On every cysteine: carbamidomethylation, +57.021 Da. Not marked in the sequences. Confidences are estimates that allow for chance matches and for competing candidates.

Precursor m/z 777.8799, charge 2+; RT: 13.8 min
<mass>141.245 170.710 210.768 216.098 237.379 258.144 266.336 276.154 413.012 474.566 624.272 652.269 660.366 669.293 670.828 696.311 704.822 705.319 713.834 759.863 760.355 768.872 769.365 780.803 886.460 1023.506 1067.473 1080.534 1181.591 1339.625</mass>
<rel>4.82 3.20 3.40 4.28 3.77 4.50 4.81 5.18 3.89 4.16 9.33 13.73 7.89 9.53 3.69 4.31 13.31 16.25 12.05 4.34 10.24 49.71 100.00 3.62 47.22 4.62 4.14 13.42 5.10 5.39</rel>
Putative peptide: QSSATGHPEIRDEK
Conf.: firm, 99%
Alternatives: none close
Elemental formula: C63H103N21O25
Monoisotopic mass: 1553.7434 Da
Explained intensity: 79%
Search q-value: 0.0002
Taxon: Marchantia polymorpha
Measured neutral mass: 1553.745 Da
Peak labels:
m/z 276.154: y2 +EK
m/z 660.366: y5 +IRD
m/z 886.460: y7 +PE
m/z 1023.506: y8 +H
m/z 1080.534: y9 +G
m/z 1181.591: y10 +T
m/z 216.098: b2 +QS
m/z 669.293: b7
m/z 704.822: b13(2+)
m/z 258.144: y2-18
m/z 652.269: b7-17
m/z 696.311: b13-17(2+)
m/z 768.872: precursor-18(2+)
m/z 769.365: precursor-17(2+)
m/z 705.319: b13(2+)+i

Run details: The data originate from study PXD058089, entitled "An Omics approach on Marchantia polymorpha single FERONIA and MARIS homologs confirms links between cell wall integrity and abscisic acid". Sampled organism(s): Marchantia polymorpha. Conditions of this sample: run type: fraction series; material: thallus with rhizoids; pooled conditions: Tak-1, Tak-2, Mpfer-1, Mpmri-1; extract: strong cation exchange fractionation; fraction: SCX fraction 8. Proteins were proteolysed with trypsin. Fragmentation was carried out by HCD, with Q Exactive Plus as the instrument.